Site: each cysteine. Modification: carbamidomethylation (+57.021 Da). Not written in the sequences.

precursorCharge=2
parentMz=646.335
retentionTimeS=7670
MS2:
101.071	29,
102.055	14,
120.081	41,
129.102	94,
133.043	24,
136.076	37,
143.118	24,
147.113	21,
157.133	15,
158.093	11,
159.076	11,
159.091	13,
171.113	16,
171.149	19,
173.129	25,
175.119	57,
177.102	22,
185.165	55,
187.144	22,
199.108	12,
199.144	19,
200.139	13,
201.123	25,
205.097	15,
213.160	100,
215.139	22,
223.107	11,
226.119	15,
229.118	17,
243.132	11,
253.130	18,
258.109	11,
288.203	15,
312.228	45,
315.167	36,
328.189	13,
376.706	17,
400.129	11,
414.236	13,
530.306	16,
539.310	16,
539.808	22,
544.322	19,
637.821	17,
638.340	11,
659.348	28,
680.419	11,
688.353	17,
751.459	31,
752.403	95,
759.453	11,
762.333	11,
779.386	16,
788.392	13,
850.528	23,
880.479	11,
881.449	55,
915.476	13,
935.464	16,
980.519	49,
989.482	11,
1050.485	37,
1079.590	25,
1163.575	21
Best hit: KLDFEDAANLR (0.99)
Mods: none | Chemical formula: C56H90N16O19 | Calculated mass: 1290.6568 Da | Matched intensity: 18% | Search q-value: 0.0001
Peaks accounted for:
* 102.055 = immonium E
* 120.081 = immonium F
* 158.093 = y1-NH3
* 175.119 = y1
* 288.203 = y2
* 544.322 = y5
* 637.821 = prec-NH3^2
* 659.348 = y6
* 788.392 = y7
* 935.464 = y8
* 1050.485 = y9
* 1163.575 = y10

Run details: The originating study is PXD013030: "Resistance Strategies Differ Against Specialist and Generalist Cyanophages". Experimental condition: organism: Synechococcus; treatment: cyanophage infection. Digest: trypsin. The fragmentation method was HCD, and the measurements were made on Q Exactive.